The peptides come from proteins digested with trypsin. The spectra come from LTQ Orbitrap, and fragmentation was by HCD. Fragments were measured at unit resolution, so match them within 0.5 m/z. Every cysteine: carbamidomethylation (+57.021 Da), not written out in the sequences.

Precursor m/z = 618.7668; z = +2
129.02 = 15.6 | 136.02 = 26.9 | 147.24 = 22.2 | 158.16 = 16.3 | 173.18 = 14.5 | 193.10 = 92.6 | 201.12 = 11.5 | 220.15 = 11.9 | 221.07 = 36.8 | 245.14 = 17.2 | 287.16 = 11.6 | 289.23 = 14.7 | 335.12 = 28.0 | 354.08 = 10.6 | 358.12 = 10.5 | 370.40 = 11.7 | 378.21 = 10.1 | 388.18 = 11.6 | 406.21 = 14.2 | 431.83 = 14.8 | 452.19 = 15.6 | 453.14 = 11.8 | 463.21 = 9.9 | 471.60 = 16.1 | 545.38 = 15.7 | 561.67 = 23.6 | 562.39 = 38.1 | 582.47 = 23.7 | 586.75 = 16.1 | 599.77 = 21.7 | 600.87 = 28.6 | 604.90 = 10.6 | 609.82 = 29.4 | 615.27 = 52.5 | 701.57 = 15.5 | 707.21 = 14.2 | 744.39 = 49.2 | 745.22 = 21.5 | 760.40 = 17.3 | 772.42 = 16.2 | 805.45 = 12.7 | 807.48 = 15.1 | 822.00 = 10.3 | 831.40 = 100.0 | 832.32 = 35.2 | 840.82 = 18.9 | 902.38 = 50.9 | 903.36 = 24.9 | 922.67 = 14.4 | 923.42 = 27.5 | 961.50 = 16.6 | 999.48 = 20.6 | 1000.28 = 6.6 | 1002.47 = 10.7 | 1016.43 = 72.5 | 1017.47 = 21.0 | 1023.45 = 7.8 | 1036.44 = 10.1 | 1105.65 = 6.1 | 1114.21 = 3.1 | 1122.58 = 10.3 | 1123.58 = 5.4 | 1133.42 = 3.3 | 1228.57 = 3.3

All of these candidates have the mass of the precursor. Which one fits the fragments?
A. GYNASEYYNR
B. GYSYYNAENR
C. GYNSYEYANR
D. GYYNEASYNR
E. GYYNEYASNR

GYNASEYYNR, listed as A. b and y ions matched to peaks: 10 for A, 4 for B, 6 for C, 6 for D and 5 for E.

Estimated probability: 99%
Marked peaks:
136.02  imm. Y
193.10  a(2)
221.07  b(2)
289.23  y(2)
335.12  b(3)
378.21  a(4)
388.18  b(4)-H2O
406.21  b(4)
452.19  y(3)
609.82  prec-H2O^2
615.27  y(4)
744.39  y(5)
745.22  y(5) iso1
831.40  y(6)
832.32  y(6) iso1
902.38  y(7)
903.36  y(7) iso1
1016.43  y(8)
1017.47  y(8) iso1